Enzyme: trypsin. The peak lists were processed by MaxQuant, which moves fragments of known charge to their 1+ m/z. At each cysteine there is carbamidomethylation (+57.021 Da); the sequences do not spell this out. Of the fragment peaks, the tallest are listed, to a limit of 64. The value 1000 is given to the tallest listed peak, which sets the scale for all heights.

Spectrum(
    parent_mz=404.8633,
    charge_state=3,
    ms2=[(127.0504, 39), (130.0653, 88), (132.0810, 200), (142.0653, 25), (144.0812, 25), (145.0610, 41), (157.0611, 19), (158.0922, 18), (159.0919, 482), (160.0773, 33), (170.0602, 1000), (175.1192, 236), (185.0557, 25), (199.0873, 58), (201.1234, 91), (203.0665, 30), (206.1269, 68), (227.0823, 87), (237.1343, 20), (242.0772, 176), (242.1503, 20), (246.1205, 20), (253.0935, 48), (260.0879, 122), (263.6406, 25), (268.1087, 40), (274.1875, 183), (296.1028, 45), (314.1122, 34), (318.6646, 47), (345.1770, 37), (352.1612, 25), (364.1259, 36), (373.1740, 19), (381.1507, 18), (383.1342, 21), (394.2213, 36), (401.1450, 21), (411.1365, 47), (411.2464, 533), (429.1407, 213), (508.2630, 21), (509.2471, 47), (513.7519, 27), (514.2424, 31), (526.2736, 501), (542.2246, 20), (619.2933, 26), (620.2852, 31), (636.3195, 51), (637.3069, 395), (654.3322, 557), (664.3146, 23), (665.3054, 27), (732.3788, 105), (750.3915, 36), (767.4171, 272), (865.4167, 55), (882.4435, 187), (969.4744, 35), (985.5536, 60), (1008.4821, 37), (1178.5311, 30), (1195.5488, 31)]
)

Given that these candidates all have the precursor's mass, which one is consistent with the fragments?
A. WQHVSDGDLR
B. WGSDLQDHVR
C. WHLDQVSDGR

Answer: B

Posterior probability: 0.99
Marked peaks: 175.1192 (y1); 274.1875 (y2); 411.2464 (y3); 206.1269 (y3²⁺); 526.2736 (y4); 263.6406 (y4²⁺); 654.3322 (y5); 767.4171 (y6); 882.4435 (y7); 969.4744 (y8); 513.7519 (y9²⁺); 158.0922 (y1-NH3); 394.2213 (y3-NH3); 508.2630 (y4-H2O); 509.2471 (y4-NH3); 636.3195 (y5-H2O); 637.3069 (y5-NH3); 318.6646 (y5-H2O²⁺); 750.3915 (y6-NH3); 865.4167 (y7-NH3); 1008.4821 (y9-H2O); 127.0504 (GS-H2O internal); 145.0610 (GS internal); 185.0557 (SD-H2O internal); 203.0665 (SD internal); 237.1343 (HV internal); 242.0772 (GSD-H2O internal); 242.1503 (LQ internal); 253.0935 (DH internal); 260.0879 (GSD internal); 352.1612 (DHV internal); 373.1740 (GSDL internal); 381.1507 (QDH internal); 159.0919 (imm W)